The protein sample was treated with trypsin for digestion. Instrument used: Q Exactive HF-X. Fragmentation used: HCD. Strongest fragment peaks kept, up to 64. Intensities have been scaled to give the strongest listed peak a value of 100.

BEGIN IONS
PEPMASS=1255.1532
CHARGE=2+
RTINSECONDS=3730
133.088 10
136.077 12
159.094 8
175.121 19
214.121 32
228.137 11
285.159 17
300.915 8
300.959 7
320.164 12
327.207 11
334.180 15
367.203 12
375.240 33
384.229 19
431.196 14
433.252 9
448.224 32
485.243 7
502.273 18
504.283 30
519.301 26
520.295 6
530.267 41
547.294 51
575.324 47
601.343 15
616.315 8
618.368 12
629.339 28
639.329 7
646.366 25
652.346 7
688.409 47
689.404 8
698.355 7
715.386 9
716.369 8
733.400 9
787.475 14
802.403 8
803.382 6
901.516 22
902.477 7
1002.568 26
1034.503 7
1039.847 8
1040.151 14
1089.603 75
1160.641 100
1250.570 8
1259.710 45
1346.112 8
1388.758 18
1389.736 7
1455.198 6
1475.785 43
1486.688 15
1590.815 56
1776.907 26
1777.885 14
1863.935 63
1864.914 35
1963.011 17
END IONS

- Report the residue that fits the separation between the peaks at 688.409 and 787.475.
  gap=99.066; residue=valine (V); residue mass=99.068

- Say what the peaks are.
  y1+ at 175.12, y3+ at 375.24, y4+ at 504.28, y5+ at 575.32, y6+ at 688.41, y7+ at 787.48, y8+ at 901.52, y9+ at 1002.57, y10+ at 1089.60, y11+ at 1160.64, y12+ at 1259.71, y13+ at 1388.76, y14+ at 1475.79, y15+ at 1590.82, y16+ at 1776.91, y17+ at 1863.94, y18+ at 1963.01, b2+ at 214.12, b3+ at 327.21, b4+ at 384.23, b5+ at 547.29, b6+ at 646.37, b7+ at 733.40, b9+ at 1034.50, b11+ at 1250.57, b4-NH3+ at 367.20, b5-NH3+ at 530.27, b6-NH3+ at 629.34, b7-H2O+ at 715.39, b7-NH3+ at 716.37, a5+ at 519.30, a6+ at 618.37, int(NL) at 228.14, int(NLG) at 285.16, int(GYV) at 320.16, int(LGY) at 334.18, int(LGYV) at 433.25, int(NLGY) at 448.22, Imm-Y at 136.08, Imm-W at 159.09

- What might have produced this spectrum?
  1) VNLGYVSWDSEVASTNVLAESLR, 99%

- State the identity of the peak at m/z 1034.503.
  The peak at m/z 1034.503 belongs to b9+, i.e. the first 9 residues (VNLGYVSWD), charge 1+.

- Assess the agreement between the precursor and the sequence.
  Against the calculated m/z of 1255.1321, the error is +16.8 ppm.

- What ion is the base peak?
  It is y11+ at m/z 1160.641: the last 11 residues (ASTNVLAESLR), charge 1+.

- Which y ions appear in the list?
  y1, y3, y4, y5, y6, y7, y8, y9, y10, y11, y12, y13, y14, y15, y16, y17 and y18.